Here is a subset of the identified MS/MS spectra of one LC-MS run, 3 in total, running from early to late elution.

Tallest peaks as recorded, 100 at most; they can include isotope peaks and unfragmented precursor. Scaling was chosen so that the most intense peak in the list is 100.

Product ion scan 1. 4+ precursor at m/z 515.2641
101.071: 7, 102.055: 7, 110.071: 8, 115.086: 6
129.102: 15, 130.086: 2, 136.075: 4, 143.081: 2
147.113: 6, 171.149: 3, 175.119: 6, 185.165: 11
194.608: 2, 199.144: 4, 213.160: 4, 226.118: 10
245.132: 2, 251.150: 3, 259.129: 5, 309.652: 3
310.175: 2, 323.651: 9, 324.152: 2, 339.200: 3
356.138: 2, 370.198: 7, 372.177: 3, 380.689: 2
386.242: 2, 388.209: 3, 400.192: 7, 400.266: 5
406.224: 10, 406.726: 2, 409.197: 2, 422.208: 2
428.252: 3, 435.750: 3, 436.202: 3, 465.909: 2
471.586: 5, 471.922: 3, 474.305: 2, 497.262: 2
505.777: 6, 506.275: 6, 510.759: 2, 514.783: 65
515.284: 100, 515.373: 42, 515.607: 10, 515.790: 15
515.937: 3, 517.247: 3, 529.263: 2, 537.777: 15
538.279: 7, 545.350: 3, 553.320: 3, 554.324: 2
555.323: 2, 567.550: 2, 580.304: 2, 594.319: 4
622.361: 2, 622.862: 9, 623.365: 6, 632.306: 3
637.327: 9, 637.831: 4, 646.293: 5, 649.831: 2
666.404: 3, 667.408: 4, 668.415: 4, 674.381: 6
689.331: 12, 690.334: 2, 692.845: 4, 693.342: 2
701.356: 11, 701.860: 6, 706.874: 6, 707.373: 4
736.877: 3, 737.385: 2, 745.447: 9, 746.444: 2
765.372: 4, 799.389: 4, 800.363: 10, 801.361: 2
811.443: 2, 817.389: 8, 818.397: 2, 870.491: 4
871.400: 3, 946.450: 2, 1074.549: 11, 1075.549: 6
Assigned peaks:
y1 +K: 147.113
y2 +Y: 310.175
y8: 1074.549
y8(2+): 537.777
y9(2+) +I: 594.319
y11(2+) +PQ: 706.874
y11(3+): 471.586
b2 +HL: 251.150
b3 +H: 388.209
b3(2+): 194.608
b4 +E: 517.247
b4(2+): 259.129
b5 +E: 646.293
b5(2+): 323.651
b6(2+) +P: 372.177
b7 +Q: 871.400
b7(2+): 436.202
y1-H2O: 129.102
y1-NH3: 130.086
y8-NH3(2+): 529.263
y10-NH3(2+): 649.831
b3-H2O: 370.198
precursor-H2O(4+): 510.759
internal PQI: 339.200
imm. Q: 101.071
imm. E: 102.055
imm. H: 110.071
imm. Y: 136.075
b5(2+)+i: 324.152
y11(3+)+i: 471.922
y8(2+)+i: 538.279
y11(2+)+i: 707.373
y8+i: 1075.549
Call: HLHEEPQIPNYRPHYK (high)

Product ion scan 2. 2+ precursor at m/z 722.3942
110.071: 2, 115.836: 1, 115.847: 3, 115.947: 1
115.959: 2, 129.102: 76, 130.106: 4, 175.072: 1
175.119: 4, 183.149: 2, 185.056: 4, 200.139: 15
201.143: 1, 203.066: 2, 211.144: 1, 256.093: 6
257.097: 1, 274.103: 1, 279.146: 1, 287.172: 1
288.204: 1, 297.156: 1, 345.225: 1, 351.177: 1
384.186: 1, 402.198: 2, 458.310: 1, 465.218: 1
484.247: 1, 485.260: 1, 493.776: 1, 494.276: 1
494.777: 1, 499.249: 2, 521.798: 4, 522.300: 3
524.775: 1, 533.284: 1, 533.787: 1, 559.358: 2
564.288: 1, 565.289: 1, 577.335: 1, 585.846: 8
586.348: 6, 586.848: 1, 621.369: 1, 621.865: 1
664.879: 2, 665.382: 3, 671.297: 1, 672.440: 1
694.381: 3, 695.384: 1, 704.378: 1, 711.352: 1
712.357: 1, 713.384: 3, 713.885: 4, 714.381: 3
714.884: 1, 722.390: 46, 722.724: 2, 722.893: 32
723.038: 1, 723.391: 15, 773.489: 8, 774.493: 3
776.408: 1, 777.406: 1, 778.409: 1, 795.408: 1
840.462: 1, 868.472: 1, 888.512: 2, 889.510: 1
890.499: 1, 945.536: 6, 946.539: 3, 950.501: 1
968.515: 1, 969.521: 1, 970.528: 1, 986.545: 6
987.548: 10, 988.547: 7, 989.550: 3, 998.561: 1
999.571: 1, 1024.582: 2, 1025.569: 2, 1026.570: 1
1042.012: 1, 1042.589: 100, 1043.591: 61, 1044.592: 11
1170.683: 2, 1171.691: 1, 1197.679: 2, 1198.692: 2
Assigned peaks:
y1 +R: 175.119
y2 +I: 288.204
y3 +G: 345.225
y4 +L: 458.310
y5 +T: 559.358
y6 +I: 672.440
y7 +T: 773.489
y8 +D: 888.512
y9 +G: 945.536
y10 +P: 1042.589
y10(2+): 521.798
y11 +K: 1170.683
y11(2+): 585.846
y12(2+) +A: 621.369
y13(2+) +S: 664.879
b2 +DS: 203.066
b3 +A: 274.103
b4 +K: 402.198
b5 +P: 499.249
b7 +GD: 671.297
y10-H2O: 1024.582
y10-NH3: 1025.569
y11-NH3(2+): 577.335
b2-H2O: 185.056
b3-H2O: 256.093
b4-H2O: 384.186
a2: 175.072
precursor-H2O(2+): 713.384
precursor-NH3(2+): 713.885
precursor(2+): 722.390
internal AK: 200.139
internal SAK: 287.172
internal AK+i: 201.143
b3-H2O+i: 257.097
y10(2+)+i: 522.300
y11(2+)+i: 586.348
y11(2+)+2i: 586.848
y12(2+)+i: 621.865
y13(2+)+i: 665.382
precursor-NH3(2+)+i: 714.381
precursor-NH3(2+)+2i: 714.884
precursor(2+)+i: 722.893
precursor(2+)+2i: 723.391
y7+i: 774.493
y8+i: 889.510
y9+i: 946.539
y10-NH3+i: 1026.570
y10+i: 1043.591
y10+2i: 1044.592
y11+i: 1171.691
Call: DSAKPGDTITLGIR (high)
Probably co-isolated: VNHNVFKQPIPLMENVKR, 3+, precursor 721.73. Ions: b3 351.177, b4 465.218, b5 564.288, b6 711.352, y6 776.408, y8 986.545

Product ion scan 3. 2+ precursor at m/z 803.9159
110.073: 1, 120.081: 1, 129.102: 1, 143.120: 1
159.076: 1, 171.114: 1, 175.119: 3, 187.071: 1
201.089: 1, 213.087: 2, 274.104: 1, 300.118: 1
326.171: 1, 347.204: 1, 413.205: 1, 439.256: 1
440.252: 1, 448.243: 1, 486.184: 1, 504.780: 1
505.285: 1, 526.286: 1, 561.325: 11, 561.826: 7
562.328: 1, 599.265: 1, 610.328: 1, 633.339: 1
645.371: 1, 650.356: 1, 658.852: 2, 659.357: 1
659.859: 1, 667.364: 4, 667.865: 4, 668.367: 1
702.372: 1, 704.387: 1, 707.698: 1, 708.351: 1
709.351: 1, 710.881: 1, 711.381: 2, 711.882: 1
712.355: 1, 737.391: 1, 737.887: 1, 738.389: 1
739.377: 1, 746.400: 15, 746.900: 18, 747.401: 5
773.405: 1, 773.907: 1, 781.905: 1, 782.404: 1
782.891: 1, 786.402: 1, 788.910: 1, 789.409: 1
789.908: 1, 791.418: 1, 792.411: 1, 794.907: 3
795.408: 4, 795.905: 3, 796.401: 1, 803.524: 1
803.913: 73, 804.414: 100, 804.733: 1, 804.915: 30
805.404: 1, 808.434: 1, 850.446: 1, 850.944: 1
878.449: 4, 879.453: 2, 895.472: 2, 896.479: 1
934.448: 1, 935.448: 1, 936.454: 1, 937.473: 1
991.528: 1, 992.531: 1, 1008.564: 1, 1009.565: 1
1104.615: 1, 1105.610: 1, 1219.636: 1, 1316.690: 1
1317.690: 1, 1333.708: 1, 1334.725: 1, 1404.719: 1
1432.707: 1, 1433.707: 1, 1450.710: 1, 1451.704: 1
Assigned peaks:
y1 +R: 175.119
y3 +TA: 347.204
y7: 808.434
y8 +S: 895.472
y8(2+): 448.243
y9 +I: 1008.564
y9(2+): 504.780
y10(2+) +L: 561.325
y12 +PD: 1333.708
y12(2+): 667.364
y13(2+) +S: 710.881
y14(2+) +A: 746.400
b2 +DA: 187.071
b3 +S: 274.104
b5 +PD: 486.184
b6 +L: 599.265
b7 +I: 712.355
b14: 1432.707
y5-NH3: 633.339
y6-NH3: 704.387
y7-NH3: 791.418
y8-NH3: 878.449
y9-NH3: 991.528
y10-NH3: 1104.615
y11-NH3: 1219.636
y11-NH3(2+): 610.328
y12-NH3: 1316.690
y12-NH3(2+): 658.852
y13-NH3(2+): 702.372
y14-H2O(2+): 737.391
y14-NH3(2+): 737.887
b14-NH3(2+): 708.351
a2: 159.076
a14: 1404.719
precursor-H2O(2+): 794.907
precursor-NH3(2+): 795.408
precursor(2+): 803.913
internal PD: 213.087
internal SPD: 300.118
internal PDL: 326.171
internal SPDL: 413.205
internal PDLI: 439.256
internal PDLIS: 526.286
imm. F: 120.081
y9(2+)+i: 505.285
y10(2+)+i: 561.826
y10(2+)+2i: 562.328
y12-NH3(2+)+i: 659.357
y12-NH3(2+)+2i: 659.859
y12(2+)+i: 667.865
y12(2+)+2i: 668.367
y13(2+)+i: 711.381
y13(2+)+2i: 711.882
y14-NH3(2+)+i: 738.389
y14(2+)+i: 746.900
y14(2+)+2i: 747.401
precursor-NH3(2+)+i: 795.905
precursor-NH3(2+)+2i: 796.401
precursor(2+)+i: 804.414
precursor(2+)+2i: 804.915
y8-NH3+i: 879.453
y8+i: 896.479
y9-NH3+i: 992.531
y9+i: 1009.565
y10-NH3+i: 1105.610
y12-NH3+i: 1317.690
b14+i: 1433.707
Call: DASPDLISSAFRTAR (high)

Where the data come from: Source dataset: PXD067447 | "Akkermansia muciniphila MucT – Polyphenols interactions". In terms of species, the sample is from Akkermansia muciniphila ATCC BAA-835. The digest was prepared with trypsin. Acquired on Orbitrap Exploris 480 with HCD.